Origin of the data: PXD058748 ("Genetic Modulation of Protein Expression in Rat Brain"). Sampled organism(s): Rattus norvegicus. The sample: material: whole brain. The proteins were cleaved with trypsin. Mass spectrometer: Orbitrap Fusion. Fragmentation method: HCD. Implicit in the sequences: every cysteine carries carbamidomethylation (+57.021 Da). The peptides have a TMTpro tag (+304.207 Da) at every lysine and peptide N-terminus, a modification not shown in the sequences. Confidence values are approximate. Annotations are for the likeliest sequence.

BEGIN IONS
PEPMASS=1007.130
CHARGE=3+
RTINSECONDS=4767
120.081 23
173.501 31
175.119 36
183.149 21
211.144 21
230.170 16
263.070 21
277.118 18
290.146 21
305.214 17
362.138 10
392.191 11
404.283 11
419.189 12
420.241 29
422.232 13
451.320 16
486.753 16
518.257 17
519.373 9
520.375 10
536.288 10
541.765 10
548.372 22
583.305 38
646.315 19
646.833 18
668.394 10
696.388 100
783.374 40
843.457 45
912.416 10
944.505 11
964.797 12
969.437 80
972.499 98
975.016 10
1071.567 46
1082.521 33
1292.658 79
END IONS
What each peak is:
Imm-F	120.08
y1	175.12
PL-CO internal	183.15
PL internal	211.14
M(ox)D internal	263.07
FE internal	277.12
y2	290.15
whole tag	305.21
VM(ox)D internal	362.14
y6++	392.19
y3	419.19
b1	420.24
y4	518.26
y9++	541.77
b2	583.31
y5	646.32
y11++	646.83
a3	668.39
b3	696.39
y6	783.37
b4	843.46
y7	912.42
a5	944.51
y8	969.44
b5	972.50
b6	1071.57
y9	1082.52
y11	1292.66
Likeliest peptide: DYIFEVM(ox)DCSM(ox)PLIGEHQVEDR
Estimated confidence: 99%
Formula: C123[13C]7H200N30[15N]2O44S3; Matched intensity: 84%; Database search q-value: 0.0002; Organism: Rattus norvegicus